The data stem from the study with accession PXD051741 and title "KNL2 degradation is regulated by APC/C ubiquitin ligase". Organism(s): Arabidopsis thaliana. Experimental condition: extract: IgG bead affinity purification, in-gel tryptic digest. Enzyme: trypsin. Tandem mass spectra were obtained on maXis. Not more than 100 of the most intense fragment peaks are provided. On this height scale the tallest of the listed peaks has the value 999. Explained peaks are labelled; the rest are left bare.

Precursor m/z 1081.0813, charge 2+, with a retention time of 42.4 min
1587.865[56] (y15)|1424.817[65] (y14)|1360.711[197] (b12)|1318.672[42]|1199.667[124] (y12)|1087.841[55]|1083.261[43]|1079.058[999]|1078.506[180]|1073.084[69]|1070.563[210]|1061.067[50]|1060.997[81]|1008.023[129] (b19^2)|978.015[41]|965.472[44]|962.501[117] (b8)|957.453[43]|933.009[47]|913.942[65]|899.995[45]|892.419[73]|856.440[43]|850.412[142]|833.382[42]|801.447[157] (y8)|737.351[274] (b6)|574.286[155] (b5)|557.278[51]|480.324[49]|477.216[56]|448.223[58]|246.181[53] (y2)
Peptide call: PSLFEYPKPTTVPTANTAVK (prob. 0.90)
Bonds covered: 6 of 19; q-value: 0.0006; Measured neutral mass: 2160.148 Da; Order not fixed by the main ion series: P1-E5, P7-K8, P9-V12, P13-A18